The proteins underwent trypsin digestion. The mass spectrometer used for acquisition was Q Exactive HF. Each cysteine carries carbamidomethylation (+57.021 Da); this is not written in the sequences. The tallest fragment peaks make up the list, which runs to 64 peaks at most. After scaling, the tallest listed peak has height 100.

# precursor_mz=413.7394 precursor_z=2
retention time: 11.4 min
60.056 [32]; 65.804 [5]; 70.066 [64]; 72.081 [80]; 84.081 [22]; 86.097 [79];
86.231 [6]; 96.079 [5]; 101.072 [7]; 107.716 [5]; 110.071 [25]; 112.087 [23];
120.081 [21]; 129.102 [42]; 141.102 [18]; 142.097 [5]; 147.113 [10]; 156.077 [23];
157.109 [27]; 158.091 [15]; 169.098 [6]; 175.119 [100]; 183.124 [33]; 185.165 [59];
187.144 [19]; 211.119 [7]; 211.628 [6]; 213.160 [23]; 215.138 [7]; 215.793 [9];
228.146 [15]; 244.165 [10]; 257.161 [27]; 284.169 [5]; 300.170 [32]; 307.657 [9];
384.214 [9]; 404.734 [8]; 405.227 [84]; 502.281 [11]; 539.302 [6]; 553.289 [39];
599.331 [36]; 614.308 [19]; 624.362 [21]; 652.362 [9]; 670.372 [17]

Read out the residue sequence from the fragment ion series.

Precursor (2+) at m/z 413.7394: neutral mass 825.464 Da.

y series (read from the C-terminus; start 19.018, water plus a proton):
y1 175.119: +156.101 = R
y3 405.227: +230.108 = a mass that would fit E + T, or M + V
y4 502.281: +97.054 = P
y5 599.331: +97.050 = P
y6 670.372: +71.041 = A
From: last y ion; to: whole peptide (MH+); difference: 156.10 = R

For the b series, read from the N-terminus and start from a proton (1.007):
b2 228.146: +227.139 = a mass that would fit A + R, or L/I + N, or Q + V
b(n) 553.289: +325.143 = an unresolved gap
b(n) 652.362: +99.073 = V
Last b -> MH+ - H2O (whole peptide): 156.10 = R

Across the two ladders, b 553.289 to the complement of y 405.227: 131.04 = M

The match is the peptide RAPPMVR. Its calculated mass is 825.464 Da.

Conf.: near certain
Ions assigned:
Imm-P	70.066
Imm-V	72.081
Imm-R-NH3	112.087
AP-CO internal	141.102
y(1)-H2O	157.109
y(1)-NH3	158.091
AP internal	169.098
y(1)	175.119
b(2)-NH3	211.119
b(4)²⁺	211.628
b(2)	228.146
y(2)-NH3	257.161
y(5)²⁺	300.170
precursor-H2O²⁺	404.734
y(3)	405.227
y(4)	502.281
b(5)	553.289
y(5)	599.331
a(6)	624.362
b(6)	652.362
y(6)	670.372